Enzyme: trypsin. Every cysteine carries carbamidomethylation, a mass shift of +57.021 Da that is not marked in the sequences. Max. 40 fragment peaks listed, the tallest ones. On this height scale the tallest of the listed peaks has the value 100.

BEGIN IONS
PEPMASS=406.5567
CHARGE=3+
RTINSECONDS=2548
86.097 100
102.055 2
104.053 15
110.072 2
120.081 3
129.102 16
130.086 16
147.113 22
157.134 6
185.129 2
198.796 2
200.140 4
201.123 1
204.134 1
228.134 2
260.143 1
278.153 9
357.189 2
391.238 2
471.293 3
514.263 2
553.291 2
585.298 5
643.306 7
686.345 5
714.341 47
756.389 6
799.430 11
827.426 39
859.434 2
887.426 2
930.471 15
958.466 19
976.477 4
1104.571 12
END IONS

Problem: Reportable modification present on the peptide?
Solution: None.

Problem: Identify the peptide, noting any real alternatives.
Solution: IAERVEELMK
Posterior probability: 99%
Alternatives: none close

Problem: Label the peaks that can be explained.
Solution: y1 147.113; y2 278.153; y3 391.238; y9 1104.571; b2 185.129; b7 827.426; y1-H2O 129.102; y1-NH3 130.086; y2-H2O 260.143; a2 157.134; a7 799.430; internal AER 357.189; internal ERVE 514.263; L/I immonium 86.097; E immonium 102.055; M immonium 104.053

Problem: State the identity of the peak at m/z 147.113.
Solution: m/z 147.113 is y1: the last residue (K), charge 1+.

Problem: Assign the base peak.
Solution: What appears at m/z 86.097 is L/I immonium, namely the immonium ion of leucine or isoleucine.